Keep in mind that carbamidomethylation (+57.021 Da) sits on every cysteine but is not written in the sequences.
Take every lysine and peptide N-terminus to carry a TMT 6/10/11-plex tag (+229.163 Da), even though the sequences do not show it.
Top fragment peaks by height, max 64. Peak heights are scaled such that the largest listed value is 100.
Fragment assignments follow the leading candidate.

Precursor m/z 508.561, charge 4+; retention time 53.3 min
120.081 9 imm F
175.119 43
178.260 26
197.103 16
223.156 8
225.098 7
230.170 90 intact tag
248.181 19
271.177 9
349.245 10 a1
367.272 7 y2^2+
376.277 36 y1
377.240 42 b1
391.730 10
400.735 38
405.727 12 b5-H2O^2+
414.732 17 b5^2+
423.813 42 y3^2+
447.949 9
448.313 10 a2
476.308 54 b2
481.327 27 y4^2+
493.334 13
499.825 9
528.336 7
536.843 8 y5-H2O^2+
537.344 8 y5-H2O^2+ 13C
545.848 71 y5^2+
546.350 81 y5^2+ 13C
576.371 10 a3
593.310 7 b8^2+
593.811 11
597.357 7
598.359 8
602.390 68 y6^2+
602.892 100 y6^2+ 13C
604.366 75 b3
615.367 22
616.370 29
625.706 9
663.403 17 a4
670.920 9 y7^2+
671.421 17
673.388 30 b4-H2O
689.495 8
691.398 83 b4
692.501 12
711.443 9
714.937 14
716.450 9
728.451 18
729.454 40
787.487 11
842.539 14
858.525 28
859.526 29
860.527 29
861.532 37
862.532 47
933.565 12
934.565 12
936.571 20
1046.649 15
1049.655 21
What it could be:
1. FVQSHLEDLKK: 0.99
Modified residues: only the fixed ones; Theoretical neutral mass: 2030.2133 Da; Bond coverage: 10 of 10; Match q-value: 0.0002; Neutral mass: 2030.215 Da; Order not fixed by the main ion series: none

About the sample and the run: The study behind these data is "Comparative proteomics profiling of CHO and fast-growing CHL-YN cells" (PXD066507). Derived from Cricetulus griseus. Sample conditions: tmt channels: CHO-K1-IgG cells, CHL-YN-IgG cells, lung tissue (triplicates); fraction: 12. Proteolysis was carried out with trypsin. The peptide ions were fragmented by HCD; the mass spectrometer was Orbitrap Fusion Lumos.